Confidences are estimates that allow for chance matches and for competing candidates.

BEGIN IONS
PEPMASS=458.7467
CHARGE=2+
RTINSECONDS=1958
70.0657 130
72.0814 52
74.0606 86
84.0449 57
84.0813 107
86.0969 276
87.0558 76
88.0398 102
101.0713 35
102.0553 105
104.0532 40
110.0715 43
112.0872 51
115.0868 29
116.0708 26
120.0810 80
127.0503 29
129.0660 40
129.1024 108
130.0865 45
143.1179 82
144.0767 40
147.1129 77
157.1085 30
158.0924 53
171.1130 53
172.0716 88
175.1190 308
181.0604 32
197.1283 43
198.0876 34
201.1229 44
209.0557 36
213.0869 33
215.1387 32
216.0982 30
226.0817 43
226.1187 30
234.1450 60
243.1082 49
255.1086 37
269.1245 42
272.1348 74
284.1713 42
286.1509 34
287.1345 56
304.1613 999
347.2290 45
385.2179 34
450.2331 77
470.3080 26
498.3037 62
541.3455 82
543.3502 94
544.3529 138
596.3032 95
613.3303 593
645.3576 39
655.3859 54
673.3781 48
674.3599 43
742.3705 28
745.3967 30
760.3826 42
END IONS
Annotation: 175.1190 [y1 +R] | 304.1613 [y2 +E] | 645.3576 [y5 +IID] | 760.3826 [y6 +D] | 272.1348 [b2 +RD] | 385.2179 [b3 +I] | 498.3037 [b4 +I] | 613.3303 [b5 +D] | 742.3705 [b6 +E] | 157.1085 [y1-H2O] | 158.0924 [y1-NH3] | 286.1509 [y2-H2O] | 287.1345 [y2-NH3] | 255.1086 [b2-NH3] | 596.3032 [b5-NH3] | 470.3080 [a4] | 450.2331 [prec-NH3++] | 84.0449 [imm. E-H2O] | 86.0969 [imm. L/I] | 88.0398 [imm. D] | 102.0553 [imm. E] | 112.0872 [imm. R-NH3]
Shortlist:
#1 RDIIDER, probability 0.99
Chemical formula: C37H65N13O14; Backbone bonds with an ion: 6 of 6; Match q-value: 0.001; Protein match: Uncharacterized protein (PBR_1730, D8DW09); Position in protein: 431-437; Protein's organism: Segatella baroniae; Specificity: one end was not made by the enzyme; Stretches of unproven order: none

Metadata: Sample species: Segatella baroniae B14. The protease here was trypsin. Instrument: Q Exactive HF (fragmentation by HCD).